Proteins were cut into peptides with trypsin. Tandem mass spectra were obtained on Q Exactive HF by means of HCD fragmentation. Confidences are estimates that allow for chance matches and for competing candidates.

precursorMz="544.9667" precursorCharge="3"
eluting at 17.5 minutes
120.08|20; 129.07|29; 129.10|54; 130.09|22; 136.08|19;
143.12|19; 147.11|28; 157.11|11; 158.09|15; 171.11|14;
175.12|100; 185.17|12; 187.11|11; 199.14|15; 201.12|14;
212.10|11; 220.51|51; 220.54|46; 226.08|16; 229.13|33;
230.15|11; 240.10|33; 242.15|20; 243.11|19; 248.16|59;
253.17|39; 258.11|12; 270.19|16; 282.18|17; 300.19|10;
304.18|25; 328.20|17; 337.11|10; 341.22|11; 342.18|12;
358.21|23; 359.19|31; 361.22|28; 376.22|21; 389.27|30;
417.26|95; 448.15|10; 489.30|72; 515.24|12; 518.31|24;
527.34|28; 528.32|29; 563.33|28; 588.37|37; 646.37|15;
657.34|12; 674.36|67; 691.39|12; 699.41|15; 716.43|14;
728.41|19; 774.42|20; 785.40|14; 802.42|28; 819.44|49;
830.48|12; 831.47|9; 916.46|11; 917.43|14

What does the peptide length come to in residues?
A total of 13 residues.

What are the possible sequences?
RFLEQQNQVLETK (90%)

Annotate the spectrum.
y1: 147.11
y2: 248.16
b2: 304.18
b3: 417.26
b5: 674.36
b6: 802.42
b7: 916.46
y1-H2O: 129.10
y1-NH3: 130.09
y2-H2O: 230.15
y3-H2O: 359.19
y6-H2O: 699.41
b5-NH3: 657.34
b6-NH3: 785.40
a3: 389.27
a6: 774.42
int(QVL): 341.22
int(NQV): 342.18
imm(F): 120.08